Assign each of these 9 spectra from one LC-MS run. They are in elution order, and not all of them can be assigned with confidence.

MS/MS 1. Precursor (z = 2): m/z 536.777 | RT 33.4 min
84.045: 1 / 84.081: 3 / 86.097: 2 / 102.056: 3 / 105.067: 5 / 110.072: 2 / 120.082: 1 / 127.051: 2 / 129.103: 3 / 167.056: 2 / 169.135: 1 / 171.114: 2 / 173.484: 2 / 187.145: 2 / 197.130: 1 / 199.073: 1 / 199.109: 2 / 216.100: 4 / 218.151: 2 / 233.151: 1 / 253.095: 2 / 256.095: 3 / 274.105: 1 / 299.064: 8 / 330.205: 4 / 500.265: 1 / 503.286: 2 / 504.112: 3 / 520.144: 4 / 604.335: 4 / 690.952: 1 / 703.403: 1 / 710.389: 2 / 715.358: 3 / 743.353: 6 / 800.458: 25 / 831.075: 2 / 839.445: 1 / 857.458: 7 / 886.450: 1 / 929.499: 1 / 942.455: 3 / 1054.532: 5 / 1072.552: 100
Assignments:
* 233.151 = y2 +TL
* 330.205 = y3 +P
* 710.389 = y6 +KDH
* 857.458 = y7 +F
* 216.100 = b2 +SQ
* 743.353 = b6
* 839.445 = y7-H2O
* 199.073 = b2-NH3
* 715.358 = a6
* 1072.552 = precursor
* 84.045 = imm Q-NH3
* 84.081 = imm K-NH3
* 86.097 = imm L/I
* 110.072 = imm H
* 120.082 = imm F
Assignment: SQFKDHPTL
Estimated probability: 0.90
Mods: none; Molecular formula: C48H73N13O15; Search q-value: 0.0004; Measured neutral mass: 1071.539 Da

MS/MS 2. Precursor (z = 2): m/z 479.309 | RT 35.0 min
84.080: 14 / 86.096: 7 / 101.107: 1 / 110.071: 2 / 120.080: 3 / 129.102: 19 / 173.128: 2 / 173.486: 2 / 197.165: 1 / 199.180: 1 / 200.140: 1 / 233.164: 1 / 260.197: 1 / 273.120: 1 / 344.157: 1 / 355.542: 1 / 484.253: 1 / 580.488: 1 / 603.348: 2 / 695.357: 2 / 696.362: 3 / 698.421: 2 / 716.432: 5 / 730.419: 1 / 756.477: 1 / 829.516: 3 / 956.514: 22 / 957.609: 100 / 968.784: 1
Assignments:
* 260.197 = y2 +KL
* 603.348 = y6
* 716.432 = y7 +I
* 829.516 = y8 +L
* 698.421 = b7
* 101.107 = a1
* 957.609 = precursor
* 84.080 = imm K-NH3
* 86.096 = imm L/I
Assignment: KLISGQAKL
Estimated probability: 0.70
Lower-ranked matches: KLNQTLKI - 0.20
Measured neutral mass: 956.603 Da

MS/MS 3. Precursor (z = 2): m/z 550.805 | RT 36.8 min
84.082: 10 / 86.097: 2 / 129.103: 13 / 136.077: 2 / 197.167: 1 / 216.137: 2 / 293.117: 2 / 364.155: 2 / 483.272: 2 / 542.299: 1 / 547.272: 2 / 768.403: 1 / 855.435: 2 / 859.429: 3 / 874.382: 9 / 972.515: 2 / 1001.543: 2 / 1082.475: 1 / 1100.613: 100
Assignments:
* 859.429 = y7
* 972.515 = y8 +L
* 768.403 = b6
* 855.435 = b7 +S
* 542.299 = precursor-NH3++
* 84.082 = imm K-NH3
* 86.097 = imm L/I
* 136.077 = imm Y
Assignment: KLYEAYSKV
Estimated probability: 0.90
Mods: none; Molecular formula: C52H81N11O15; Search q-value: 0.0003; Measured neutral mass: 1099.595 Da

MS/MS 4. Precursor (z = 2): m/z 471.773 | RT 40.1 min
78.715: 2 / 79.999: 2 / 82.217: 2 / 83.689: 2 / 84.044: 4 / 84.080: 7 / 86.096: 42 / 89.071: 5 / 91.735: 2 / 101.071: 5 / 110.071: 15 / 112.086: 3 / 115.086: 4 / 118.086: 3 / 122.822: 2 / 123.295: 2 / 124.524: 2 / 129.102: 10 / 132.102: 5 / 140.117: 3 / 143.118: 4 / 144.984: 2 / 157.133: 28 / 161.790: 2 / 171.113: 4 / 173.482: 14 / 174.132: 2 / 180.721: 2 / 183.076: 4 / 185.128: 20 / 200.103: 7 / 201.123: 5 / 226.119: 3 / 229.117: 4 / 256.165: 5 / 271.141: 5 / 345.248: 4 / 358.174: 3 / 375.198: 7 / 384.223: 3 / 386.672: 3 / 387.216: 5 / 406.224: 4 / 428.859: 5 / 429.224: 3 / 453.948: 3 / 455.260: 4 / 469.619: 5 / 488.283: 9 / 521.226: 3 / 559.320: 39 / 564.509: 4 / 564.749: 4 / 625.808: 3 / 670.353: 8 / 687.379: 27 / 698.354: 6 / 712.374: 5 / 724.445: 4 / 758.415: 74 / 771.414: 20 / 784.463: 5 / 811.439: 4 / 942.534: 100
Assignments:
* 375.198 = y3 +REA
* 488.283 = y4 +I
* 559.320 = y5 +A
* 687.379 = y6 +Q
* 758.415 = y7 +A
* 185.128 = b2 +AL
* 256.165 = b3 +A
* 384.223 = b4 +Q
* 455.260 = b5 +A
* 724.445 = b7 +IR
* 358.174 = y3-NH3
* 670.353 = y6-NH3
* 157.133 = a2
* 942.534 = precursor
* 200.103 = internal-AQ
* 271.141 = internal-AQA
* 84.044 = imm E-H2O
* 86.096 = imm L/I
* 101.071 = imm Q
* 112.086 = imm R-NH3
Assignment: ALAQAIREA
Estimated probability: 0.99
Mods: none; Molecular formula: C40H71N13O13; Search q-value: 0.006; Measured neutral mass: 941.531 Da

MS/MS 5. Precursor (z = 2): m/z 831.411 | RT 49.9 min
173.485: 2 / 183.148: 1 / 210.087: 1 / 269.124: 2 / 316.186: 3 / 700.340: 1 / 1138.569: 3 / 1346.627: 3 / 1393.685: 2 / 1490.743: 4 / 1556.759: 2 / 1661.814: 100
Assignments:
* 316.186 = y3 +PLS
* 1138.569 = y11
* 1393.685 = y14 +PAS
* 1490.743 = y15 +P
* 269.124 = b3 +NGP
* 1346.627 = b14
* 1556.759 = b16 +PL
* 1661.814 = precursor
Assignment: NGPPASPSLSHEATPLS
Estimated probability: 0.90
Mods: none; Molecular formula: C71H112N20O26; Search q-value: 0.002; Measured neutral mass: 1660.807 Da

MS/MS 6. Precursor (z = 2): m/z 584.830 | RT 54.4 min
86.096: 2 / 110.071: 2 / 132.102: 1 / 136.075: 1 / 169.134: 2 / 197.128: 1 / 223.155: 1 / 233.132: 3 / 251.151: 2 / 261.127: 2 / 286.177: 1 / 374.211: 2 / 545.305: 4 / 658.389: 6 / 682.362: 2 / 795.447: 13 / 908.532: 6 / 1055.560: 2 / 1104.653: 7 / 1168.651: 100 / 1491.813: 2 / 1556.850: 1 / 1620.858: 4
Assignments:
* 545.305 = y4
* 658.389 = y5 +L
* 795.447 = y6 +H
* 1055.560 = y8 +M[+15.9949]L
* 261.127 = b2 +LM[+15.9949]
* 374.211 = b3 +L
* 197.128 = b2-CH4SO
* 233.132 = a2
* 1168.651 = precursor
* 86.096 = imm L/I
* 110.071 = imm H
Assignment: LM[+15.9949]LHLQRLE
Estimated probability: 0.99
Mods: oxidation on M2; Molecular formula: C51H89N15O14S; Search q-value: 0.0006; Measured neutral mass: 1167.645 Da

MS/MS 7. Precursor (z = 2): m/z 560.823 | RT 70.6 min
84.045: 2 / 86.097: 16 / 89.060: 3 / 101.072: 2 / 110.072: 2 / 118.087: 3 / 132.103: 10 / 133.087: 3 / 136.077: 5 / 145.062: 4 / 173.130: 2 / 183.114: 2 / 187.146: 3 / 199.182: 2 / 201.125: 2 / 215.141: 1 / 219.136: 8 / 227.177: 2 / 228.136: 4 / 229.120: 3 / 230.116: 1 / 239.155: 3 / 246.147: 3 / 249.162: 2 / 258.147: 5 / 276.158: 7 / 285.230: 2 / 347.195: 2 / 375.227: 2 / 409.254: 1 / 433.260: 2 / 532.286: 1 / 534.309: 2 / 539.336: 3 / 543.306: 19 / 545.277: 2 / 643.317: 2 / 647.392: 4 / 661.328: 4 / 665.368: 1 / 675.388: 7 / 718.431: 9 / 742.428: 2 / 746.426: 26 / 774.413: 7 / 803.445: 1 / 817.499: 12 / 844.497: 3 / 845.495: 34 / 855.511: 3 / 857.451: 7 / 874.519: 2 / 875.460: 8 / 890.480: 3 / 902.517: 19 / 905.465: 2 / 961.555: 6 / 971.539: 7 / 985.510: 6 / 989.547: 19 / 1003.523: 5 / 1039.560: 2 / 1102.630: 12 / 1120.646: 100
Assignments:
* 132.103 = y1 +L
* 219.136 = y2 +S
* 276.158 = y3 +G
* 375.227 = y4 +V
* 844.497 = y8
* 433.260 = b3 +YLR
* 675.388 = b5 +EL
* 746.426 = b6 +A
* 845.495 = b7 +V
* 902.517 = b8 +G
* 989.547 = b9 +S
* 201.125 = y2-H2O
* 258.147 = y3-H2O
* 545.277 = b4-NH3
* 971.539 = b9-H2O
* 249.162 = a2
* 647.392 = a5
* 718.431 = a6
* 817.499 = a7
* 874.519 = a8
* 961.555 = a9
* 1120.646 = precursor
* 228.136 = internal-AVG
* 84.045 = imm E-H2O
* 86.097 = imm L/I
* 136.077 = imm Y
Assignment: YLRELAVGSL
Estimated probability: 0.99
Mods: none; Molecular formula: C51H85N13O15; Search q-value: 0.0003; Measured neutral mass: 1119.631 Da

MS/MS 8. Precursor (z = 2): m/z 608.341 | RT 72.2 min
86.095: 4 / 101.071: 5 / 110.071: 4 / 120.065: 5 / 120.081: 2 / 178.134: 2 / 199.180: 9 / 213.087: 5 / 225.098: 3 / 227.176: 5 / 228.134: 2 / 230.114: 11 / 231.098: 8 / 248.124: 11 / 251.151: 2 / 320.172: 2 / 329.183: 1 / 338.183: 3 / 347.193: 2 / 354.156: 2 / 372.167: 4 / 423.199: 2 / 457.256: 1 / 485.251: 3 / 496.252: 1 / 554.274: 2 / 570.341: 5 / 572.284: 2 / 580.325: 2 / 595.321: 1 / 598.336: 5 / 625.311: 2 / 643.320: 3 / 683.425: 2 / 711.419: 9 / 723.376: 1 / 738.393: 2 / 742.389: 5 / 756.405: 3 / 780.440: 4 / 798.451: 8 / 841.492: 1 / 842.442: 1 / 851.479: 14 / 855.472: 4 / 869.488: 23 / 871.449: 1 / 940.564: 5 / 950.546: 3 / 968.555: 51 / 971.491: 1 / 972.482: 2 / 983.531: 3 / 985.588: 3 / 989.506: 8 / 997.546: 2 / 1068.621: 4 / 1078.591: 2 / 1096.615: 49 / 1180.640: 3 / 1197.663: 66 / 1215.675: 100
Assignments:
* 120.065 = y1 +T
* 248.124 = y2 +Q
* 347.193 = y3 +V
* 842.442 = y8
* 989.506 = y9 +F
* 227.176 = b2 +LL
* 598.336 = b5 +FSH
* 711.419 = b6 +L
* 798.451 = b7 +S
* 869.488 = b8 +A
* 968.555 = b9 +V
* 1096.615 = b10 +Q
* 230.114 = y2-H2O
* 231.098 = y2-NH3
* 329.183 = y3-H2O
* 971.491 = y9-H2O
* 972.482 = y9-NH3
* 580.325 = b5-H2O
* 780.440 = b7-H2O
* 851.479 = b8-H2O
* 950.546 = b9-H2O
* 199.180 = a2
* 570.341 = a5
* 683.425 = a6
* 841.492 = a8
* 940.564 = a9
* 1068.621 = a10
* 1215.675 = precursor
* 225.098 = internal-SH
* 228.134 = internal-VQ
* 251.151 = internal-HL
* 320.172 = internal-SHL-H2O
* 338.183 = internal-SHL
* 354.156 = internal-FSH-H2O
* 372.167 = internal-FSH
* 485.251 = internal-LFSH
* 86.095 = imm L/I
* 101.071 = imm Q
* 110.071 = imm H
* 120.081 = imm F
Assignment: LLFSHLSAVQT
Estimated probability: 0.99
Mods: none; Molecular formula: C56H90N14O16; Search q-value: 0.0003; Measured neutral mass: 1214.667 Da

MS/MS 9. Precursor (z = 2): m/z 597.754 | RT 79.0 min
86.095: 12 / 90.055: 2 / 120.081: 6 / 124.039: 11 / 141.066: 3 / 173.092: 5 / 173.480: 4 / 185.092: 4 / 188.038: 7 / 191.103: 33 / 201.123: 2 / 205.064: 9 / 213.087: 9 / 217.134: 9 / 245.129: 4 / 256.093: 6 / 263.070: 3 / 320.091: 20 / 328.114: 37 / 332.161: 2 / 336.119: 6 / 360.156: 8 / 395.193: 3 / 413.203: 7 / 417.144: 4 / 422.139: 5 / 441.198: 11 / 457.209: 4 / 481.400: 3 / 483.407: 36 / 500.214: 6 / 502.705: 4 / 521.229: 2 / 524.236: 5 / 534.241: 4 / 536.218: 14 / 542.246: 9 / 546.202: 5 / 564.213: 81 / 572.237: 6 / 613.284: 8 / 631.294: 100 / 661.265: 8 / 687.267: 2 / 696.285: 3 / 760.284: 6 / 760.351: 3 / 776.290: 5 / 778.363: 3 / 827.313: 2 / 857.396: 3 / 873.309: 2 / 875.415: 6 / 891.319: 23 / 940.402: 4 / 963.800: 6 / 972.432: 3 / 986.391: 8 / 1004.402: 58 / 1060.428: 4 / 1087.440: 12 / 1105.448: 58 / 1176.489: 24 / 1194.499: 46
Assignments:
* 90.055 = y1 +A
* 191.103 = y2 +T
* 534.241 = y5 +DDL
* 631.294 = y6 +P
* 778.363 = y7 +F
* 875.415 = y8 +P
* 205.064 = b2 +GM[+15.9949]
* 320.091 = b3 +D
* 417.144 = b4 +P
* 564.213 = b5 +F
* 661.265 = b6 +P
* 776.290 = b7 +D
* 891.319 = b8 +D
* 1004.402 = b9 +L
* 1105.448 = b10 +T
* 173.092 = y2-H2O
* 613.284 = y6-H2O
* 760.351 = y7-H2O
* 972.432 = y9-H2O
* 141.066 = b2-CH4SO
* 256.093 = b3-CH4SO
* 500.214 = b5-CH4SO
* 546.202 = b5-H2O
* 873.309 = b8-H2O
* 940.402 = b9-CH4SO
* 986.391 = b9-H2O
* 1087.440 = b10-H2O
* 536.218 = a5
* 1194.499 = precursor
* 185.092 = internal-DP-CO
* 213.087 = internal-DP
* 217.134 = internal-PF-CO
* 245.129 = internal-PF
* 263.070 = internal-M[+15.9949]D
* 328.114 = internal-PDD
* 360.156 = internal-DPF
* 441.198 = internal-PDDL
* 457.209 = internal-DPFP
* 542.246 = internal-PDDLT
* 572.237 = internal-PFPDD
* 86.095 = imm L/I
* 120.081 = imm F
Assignment: GM[+15.9949]DPFPDDLTA
Estimated probability: 0.99
Mods: oxidation on M2; Molecular formula: C51H75N11O20S; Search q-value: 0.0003; Measured neutral mass: 1193.493 Da

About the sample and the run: Sample from Homo sapiens. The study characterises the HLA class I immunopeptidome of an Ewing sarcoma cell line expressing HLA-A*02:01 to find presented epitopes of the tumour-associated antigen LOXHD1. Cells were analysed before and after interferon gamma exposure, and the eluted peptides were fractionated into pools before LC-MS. Enzyme: none (no digestion step). Instrument | Orbitrap Fusion.